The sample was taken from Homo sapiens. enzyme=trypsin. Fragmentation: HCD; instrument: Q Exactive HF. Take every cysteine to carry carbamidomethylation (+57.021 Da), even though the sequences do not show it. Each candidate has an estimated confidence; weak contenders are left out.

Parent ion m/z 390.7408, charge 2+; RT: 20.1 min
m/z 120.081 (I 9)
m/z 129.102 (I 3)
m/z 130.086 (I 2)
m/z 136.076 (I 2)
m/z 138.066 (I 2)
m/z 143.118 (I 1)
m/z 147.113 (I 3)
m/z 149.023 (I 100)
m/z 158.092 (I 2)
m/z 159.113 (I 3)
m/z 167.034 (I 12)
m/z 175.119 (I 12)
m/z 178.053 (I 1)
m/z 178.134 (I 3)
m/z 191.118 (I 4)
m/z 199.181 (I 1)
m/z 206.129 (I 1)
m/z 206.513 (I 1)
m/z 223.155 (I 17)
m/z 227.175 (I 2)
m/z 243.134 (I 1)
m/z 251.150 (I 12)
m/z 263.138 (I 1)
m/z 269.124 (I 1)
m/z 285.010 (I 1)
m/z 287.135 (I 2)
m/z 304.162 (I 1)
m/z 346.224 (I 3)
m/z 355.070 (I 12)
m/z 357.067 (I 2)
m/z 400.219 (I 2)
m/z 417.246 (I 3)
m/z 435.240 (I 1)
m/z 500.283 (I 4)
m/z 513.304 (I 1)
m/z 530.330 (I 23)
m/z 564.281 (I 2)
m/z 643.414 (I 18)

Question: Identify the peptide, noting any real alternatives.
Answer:
1) HILVGNK [99%]

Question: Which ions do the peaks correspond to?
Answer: 129.10 y1-H2O, 130.09 y1-NH3, 147.11 y1, 223.16 a2, 251.15 b2, 346.22 b3-H2O, 400.22 y4-NH3, 417.25 y4, 513.30 y5-NH3, 530.33 y5, 643.41 y6

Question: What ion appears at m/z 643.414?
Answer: m/z 643.414 is y6: the last 6 residues (ILVGNK), charge 1+.

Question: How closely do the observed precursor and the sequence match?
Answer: +2.1 ppm, based on a calculated m/z of 390.7400.

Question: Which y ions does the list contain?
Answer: y1, y4, y5 and y6.

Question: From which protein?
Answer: Oxysterol-binding protein-related protein 1 (OSBPL1A, Q9BXW6), residues 223 to 229.